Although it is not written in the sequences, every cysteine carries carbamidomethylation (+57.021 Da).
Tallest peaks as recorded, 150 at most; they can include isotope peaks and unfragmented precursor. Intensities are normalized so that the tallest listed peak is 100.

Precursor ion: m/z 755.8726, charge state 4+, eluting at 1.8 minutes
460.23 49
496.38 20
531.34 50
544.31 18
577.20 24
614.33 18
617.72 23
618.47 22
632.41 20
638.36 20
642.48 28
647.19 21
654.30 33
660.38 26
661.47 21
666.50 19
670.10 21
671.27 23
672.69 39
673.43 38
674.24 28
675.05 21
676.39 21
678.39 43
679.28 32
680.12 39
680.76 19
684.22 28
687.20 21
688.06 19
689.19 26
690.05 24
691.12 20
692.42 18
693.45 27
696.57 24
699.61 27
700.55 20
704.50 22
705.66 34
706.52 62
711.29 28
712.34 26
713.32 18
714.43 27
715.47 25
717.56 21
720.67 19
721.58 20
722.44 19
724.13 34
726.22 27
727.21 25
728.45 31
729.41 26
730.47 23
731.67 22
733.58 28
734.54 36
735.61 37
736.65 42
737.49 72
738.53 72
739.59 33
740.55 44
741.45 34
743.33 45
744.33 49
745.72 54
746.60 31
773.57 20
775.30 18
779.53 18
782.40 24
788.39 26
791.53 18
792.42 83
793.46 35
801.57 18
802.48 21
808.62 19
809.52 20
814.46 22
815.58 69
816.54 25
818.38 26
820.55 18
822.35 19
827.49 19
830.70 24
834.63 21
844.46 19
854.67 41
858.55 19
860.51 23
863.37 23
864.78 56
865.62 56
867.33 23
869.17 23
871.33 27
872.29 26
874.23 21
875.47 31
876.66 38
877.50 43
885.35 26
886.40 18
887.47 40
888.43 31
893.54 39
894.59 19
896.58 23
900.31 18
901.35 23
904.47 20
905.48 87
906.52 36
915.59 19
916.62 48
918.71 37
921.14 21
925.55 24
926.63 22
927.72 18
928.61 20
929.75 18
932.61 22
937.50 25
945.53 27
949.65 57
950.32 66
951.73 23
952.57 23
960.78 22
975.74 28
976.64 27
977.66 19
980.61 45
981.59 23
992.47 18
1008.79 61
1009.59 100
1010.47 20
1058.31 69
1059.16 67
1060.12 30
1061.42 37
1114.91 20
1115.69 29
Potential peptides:
1. MPALMAGHSLGEYSALVCAGVINFADAVR (confident)
PTMs: only the fixed ones
Formula: C132H210N36O39S3
Monoisotopic mass: 3019.4718 Da
Matched intensity: 11%
Cleavages seen: 8 of 28
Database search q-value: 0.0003
Ions assigned: 905.48 is y8 | 792.42 is y7 | 815.58 is b16 2+ | 531.34 is y5 | 460.23 is y4 | 980.61 is b19 2+ | 678.39 is y6 | 906.52 is y8 isotope | 793.46 is y7 isotope | 544.31 is b5

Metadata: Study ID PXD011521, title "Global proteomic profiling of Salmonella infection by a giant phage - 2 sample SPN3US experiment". Enzyme: trypsin. Data acquired on LTQ Orbitrap Velos. Fragment m/z values are accurate only to about 0.5.